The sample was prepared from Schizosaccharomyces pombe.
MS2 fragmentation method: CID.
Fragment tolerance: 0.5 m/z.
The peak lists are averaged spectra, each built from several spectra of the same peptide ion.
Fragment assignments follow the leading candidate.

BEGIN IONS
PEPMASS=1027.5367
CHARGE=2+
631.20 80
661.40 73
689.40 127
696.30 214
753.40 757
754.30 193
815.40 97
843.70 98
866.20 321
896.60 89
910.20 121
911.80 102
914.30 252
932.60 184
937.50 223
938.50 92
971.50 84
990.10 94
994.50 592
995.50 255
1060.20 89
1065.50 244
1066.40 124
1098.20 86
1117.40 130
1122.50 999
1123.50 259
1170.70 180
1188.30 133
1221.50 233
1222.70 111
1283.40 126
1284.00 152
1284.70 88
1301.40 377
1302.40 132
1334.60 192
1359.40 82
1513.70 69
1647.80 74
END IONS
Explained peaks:
y5: 696.30
y6 +G: 753.40
y7 +I: 866.20
y8 +A: 937.50
y9 +G: 994.50
y10 +A: 1065.50
y11 +G: 1122.50
y12 +V: 1221.50
y13 +L: 1334.60
b9: 932.60
b12 +GAG: 1117.40
b17: 1647.80
b8-H2O: 815.40
b10-H2O: 971.50
b13-H2O: 1170.70
y6 iso1: 754.30
y8 iso1: 938.50
y9 iso1: 995.50
y10 iso1: 1066.40
y11 iso1: 1123.50
y12 iso1: 1222.70
Peptide call: IASLSTFLVGAGAIGC[Carbamidomethyl]EM[Oxidation]LK [99%]
Chemical formula: C90H152N22O28S2; Monoisotopic mass: 2053.0588 Da; Explained intensity: 70%; Backbone bonds with an ion: 10 of 19; Source protein: Ubiquitin-activating enzyme E1 1 (ptr3, O94609); Location: 425-444; Order not shown by the fragments: I1-F7, C16-E17, M18-K20